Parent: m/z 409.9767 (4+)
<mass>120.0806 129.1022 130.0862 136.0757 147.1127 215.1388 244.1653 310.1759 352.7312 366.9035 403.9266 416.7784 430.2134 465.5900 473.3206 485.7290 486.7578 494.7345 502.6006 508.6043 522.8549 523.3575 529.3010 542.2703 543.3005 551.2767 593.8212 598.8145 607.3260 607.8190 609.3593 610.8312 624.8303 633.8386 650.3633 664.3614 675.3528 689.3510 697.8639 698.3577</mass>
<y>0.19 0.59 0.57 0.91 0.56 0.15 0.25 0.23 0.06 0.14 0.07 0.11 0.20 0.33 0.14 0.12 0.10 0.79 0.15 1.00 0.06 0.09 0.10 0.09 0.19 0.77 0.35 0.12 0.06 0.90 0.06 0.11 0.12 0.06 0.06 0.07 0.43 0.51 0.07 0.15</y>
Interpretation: LEC[Carbamidomethyl]ARIRSDLLYK - 99%
Chemical formula: C71H121N21O21S; Calculated mass: 1635.8767 Da; Backbone bonds with an ion: 6 of 12; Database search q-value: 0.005; Precursor neutral mass: 1635.878 Da; Residues the ladder does not order: C3-D9
Identified fragments: y1-H2O at 129.1022, y1-NH3 at 130.0862, Y immonium at 136.0757, y1 at 147.1127, a2 at 215.1388, y2 at 310.1759, y11+++ at 465.5900, y12+++ at 508.6043, b9-H2O++ at 542.2703, b9++ at 551.2767, b10-H2O++ at 598.8145, b10++ at 607.8190, y10-NH3++ at 609.3593, b11++ at 664.3614

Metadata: Cleavage enzyme: trypsin. Recorded with HCD fragmentation (instrument: Orbitrap Exploris 480).